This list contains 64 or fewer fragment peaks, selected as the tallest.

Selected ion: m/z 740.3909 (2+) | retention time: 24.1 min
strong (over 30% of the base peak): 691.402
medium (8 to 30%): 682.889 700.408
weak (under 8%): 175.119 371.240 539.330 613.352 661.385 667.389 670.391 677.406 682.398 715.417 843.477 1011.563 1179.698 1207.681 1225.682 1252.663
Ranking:
  (tmtpro)-RQGS(ph)QPAPVR (90%)
Monoisotopic mass: 1478.7680 Da | Mass error: -0.5 ppm | From protein: Probable ubiquitin carboxyl-terminal hydrolase MINDY-4 (MINDY4, Q4G0A6) | Organism: Homo sapiens | Precursor neutral mass: 1478.767 Da
Ions assigned:
ion	m/z
y1	175.119
y3	371.240
y5	539.330
y6	667.389
b4-H3PO4	715.417
b5-H3PO4	843.477
b7-H3PO4	1011.563
b9-H3PO4	1207.681
precursor-H3PO4 2+	691.402

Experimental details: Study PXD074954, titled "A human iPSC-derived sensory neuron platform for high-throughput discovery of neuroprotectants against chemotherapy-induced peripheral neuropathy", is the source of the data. The sample derives from Homo sapiens. Sample details: run type: fraction series; extract: Fe-NTA phosphopeptide enrichment; fraction: 21. Proteins were digested with trypsin. Acquired on Orbitrap Ascend with HCD.